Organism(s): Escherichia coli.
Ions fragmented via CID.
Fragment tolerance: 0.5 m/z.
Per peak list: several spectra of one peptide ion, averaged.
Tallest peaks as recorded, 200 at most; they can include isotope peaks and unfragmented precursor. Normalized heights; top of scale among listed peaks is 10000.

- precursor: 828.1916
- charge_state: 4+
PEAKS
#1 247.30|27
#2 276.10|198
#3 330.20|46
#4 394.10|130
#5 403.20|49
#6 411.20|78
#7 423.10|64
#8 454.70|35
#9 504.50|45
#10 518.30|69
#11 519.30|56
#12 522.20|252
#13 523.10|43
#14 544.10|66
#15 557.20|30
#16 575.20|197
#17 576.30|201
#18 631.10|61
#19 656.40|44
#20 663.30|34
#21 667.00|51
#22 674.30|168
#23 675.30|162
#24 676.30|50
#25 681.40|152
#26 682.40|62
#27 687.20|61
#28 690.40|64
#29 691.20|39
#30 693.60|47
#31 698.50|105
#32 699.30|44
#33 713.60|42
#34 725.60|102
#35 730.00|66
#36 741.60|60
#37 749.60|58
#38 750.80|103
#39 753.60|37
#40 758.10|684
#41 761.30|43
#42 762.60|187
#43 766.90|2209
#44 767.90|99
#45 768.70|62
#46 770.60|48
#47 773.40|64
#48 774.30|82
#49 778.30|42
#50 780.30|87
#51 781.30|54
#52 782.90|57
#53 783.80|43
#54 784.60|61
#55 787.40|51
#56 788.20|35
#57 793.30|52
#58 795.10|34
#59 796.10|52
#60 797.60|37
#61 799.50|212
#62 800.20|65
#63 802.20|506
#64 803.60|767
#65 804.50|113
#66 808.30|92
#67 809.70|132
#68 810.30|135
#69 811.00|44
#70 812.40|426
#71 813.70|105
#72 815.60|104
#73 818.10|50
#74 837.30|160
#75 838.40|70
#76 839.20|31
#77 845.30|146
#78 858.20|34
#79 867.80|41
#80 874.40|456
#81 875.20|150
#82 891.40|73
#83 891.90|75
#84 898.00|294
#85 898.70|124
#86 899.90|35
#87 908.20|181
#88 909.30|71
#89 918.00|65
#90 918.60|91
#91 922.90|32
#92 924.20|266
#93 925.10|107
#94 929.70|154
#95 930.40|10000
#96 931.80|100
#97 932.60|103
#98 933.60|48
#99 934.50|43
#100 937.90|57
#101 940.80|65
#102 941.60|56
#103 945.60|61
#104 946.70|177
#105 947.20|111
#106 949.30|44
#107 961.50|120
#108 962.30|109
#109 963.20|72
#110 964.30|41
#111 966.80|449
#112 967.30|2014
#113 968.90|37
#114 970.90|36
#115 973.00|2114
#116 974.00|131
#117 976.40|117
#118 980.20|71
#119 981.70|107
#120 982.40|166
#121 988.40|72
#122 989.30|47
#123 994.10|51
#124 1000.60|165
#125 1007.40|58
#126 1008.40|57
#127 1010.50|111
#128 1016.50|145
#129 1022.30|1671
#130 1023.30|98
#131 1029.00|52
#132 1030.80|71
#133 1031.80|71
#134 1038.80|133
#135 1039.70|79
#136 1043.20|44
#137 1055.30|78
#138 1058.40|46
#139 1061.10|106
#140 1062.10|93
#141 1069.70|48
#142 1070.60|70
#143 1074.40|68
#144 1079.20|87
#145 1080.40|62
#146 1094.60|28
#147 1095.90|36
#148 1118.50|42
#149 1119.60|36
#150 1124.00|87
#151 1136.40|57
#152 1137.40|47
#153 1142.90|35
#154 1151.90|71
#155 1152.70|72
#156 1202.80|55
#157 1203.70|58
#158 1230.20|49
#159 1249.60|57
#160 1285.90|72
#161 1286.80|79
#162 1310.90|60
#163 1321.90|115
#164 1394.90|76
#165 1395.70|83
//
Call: VFM[Oxidation]QPASEGTGIIAGGAMRAVLEVAGVHNVLAK - probable
Matched intensity: 52%
Bond coverage: 4 of 32
Protein: Small ribosomal subunit protein uS5 (rpsE, P0A7W1)
Residues: 94-126
Species: Escherichia coli
Order taken from the database: V1-Q4, S7-G16, A17-K33
Marked peaks:
874.40: y27^3
898.00: y28^3
930.40: y29^3
522.20: b4
766.90: b16^2
758.10: b16-H2O^2
967.30: y30-H2O^3 or y30-NH3^3
1022.30: b21-H2O^2 or y31^3
523.10: b4 iso1